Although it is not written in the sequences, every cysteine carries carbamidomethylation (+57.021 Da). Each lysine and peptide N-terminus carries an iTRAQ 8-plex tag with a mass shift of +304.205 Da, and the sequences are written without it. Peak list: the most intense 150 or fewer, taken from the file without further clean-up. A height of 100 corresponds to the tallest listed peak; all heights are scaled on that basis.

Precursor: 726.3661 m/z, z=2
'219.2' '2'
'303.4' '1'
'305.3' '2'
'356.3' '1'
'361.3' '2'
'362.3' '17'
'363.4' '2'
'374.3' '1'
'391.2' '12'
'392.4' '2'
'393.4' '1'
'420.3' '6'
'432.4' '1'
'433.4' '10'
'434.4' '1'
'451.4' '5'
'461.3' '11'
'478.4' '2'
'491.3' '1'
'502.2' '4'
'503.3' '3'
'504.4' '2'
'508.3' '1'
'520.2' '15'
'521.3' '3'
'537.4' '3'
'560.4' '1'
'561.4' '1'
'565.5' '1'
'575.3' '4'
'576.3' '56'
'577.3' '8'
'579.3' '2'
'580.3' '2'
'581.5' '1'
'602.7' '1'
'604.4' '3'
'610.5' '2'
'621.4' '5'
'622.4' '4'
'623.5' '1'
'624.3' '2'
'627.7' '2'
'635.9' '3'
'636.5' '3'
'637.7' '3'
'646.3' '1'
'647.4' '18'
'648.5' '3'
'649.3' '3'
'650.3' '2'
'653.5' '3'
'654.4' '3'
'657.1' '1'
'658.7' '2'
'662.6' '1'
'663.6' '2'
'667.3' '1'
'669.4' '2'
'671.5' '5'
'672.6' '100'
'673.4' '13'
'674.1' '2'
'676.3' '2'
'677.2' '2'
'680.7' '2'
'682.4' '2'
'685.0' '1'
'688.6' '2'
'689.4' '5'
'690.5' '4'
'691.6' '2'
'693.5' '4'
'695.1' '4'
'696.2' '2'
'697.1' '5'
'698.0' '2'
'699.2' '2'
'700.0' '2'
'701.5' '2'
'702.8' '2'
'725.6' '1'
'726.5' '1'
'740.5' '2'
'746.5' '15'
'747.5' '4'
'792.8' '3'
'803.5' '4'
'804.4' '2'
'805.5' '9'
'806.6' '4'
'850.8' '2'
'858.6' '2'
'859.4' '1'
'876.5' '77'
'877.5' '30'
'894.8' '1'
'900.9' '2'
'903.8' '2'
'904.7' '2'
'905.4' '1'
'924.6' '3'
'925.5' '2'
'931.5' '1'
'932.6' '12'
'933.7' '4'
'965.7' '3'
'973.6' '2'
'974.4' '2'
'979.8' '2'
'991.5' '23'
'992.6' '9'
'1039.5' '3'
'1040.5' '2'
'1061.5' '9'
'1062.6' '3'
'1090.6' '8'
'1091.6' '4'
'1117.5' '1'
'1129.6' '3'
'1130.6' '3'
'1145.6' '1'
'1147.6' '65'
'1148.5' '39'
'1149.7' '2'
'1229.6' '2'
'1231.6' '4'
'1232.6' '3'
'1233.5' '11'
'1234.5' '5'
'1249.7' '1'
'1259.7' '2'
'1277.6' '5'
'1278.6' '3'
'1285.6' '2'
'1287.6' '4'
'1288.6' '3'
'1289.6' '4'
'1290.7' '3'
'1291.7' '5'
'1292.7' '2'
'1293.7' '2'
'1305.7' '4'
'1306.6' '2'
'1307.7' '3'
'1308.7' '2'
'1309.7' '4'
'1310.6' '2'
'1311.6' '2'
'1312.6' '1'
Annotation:
* 391.2 = y(3)+ +SER
* 520.2 = y(4)+ +E
* 805.5 = y(7)+ +VGE
* 876.5 = y(8)+ +A
* 991.5 = y(9)+ +D
* 1090.6 = y(10)+ +V
* 362.3 = b(1)+ +G
* 461.3 = b(2)+ +V
* 576.3 = b(3)+ +D
* 647.4 = b(4)+ +A
* 746.5 = b(5)+ +V
* 803.5 = b(6)+ +G
* 932.6 = b(7)+ +E
* 1061.5 = b(8)+ +E
* 1277.6 = b(10)+ +SE
* 502.2 = y(4)-H2O+
* 974.4 = y(9)-NH3+
* 1130.6 = b(9)-H2O+
* 1259.7 = b(10)-H2O+
* 433.4 = a(2)+
* 363.4 = b(1)+ M+1
* 392.4 = y(3)+ M+1
* 521.3 = y(4)+ M+1
* 577.3 = b(3)+ M+1
* 648.5 = b(4)+ M+1
* 747.5 = b(5)+ M+1
* 804.4 = b(6)+ M+1
* 806.6 = y(7)+ M+1
* 877.5 = y(8)+ M+1
* 933.7 = b(7)+ M+1
* 992.6 = y(9)+ M+1
* 1062.6 = b(8)+ M+1
* 1091.6 = y(10)+ M+1
* 1278.6 = b(10)+ M+1
Best candidate: GVDAVGEESER (99%)
Calculated monoisotopic mass: 1450.7207 Da | Backbone bonds with an ion: 9 of 10 | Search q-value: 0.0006

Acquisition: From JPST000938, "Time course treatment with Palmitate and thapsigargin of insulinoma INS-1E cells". Material from Rattus rattus was analysed. Digestion protease: trypsin. Mass spectrometer: LTQ Orbitrap Velos. Fragmentation method: CID. Fragment m/z values are accurate only to about 0.5.